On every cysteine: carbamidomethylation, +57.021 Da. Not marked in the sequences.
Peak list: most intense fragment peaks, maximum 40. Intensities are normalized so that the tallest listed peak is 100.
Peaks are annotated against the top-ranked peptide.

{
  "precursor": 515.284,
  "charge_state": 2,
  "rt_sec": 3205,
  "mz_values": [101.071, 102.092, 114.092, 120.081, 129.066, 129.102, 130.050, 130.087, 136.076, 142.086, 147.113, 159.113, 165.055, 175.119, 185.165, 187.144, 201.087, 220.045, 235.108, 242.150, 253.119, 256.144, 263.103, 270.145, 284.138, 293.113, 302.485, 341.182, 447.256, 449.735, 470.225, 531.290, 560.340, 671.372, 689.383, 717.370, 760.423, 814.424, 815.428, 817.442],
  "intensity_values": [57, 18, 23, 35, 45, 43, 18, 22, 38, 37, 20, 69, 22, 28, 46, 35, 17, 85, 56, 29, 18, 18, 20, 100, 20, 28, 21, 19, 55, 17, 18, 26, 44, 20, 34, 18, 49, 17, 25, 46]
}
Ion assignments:
147.113 → y1
447.256 → y4
560.340 → y5
689.383 → y6
760.423 → y7
142.086 → b1
270.145 → b2
341.182 → b3
470.225 → b4
129.102 → y1-H2O
130.087 → y1-NH3
671.372 → y6-H2O
253.119 → b2-NH3
114.092 → a1
242.150 → a2
101.071 → immonium Q
Peptide call: [+27.9949]-LQAEISNVK (0.85) or another sequence or form (0.15)
PTMs: formylation on the N-terminus
Formula: C44H76N12O16
Calculated mass: 1028.5502 Da
Explained intensity: 43%
Bond coverage: 6 of 8
Source protein: Keratin, type II cytoskeletal 1b (KRT77, Q7Z794)
Protein's organism: Homo sapiens

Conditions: Source species: Homo sapiens. Conditions of this sample: material: skin epidermis. The sample was digested using trypsin. Spectra were acquired by HCD fragmentation; the instrument was Q Exactive.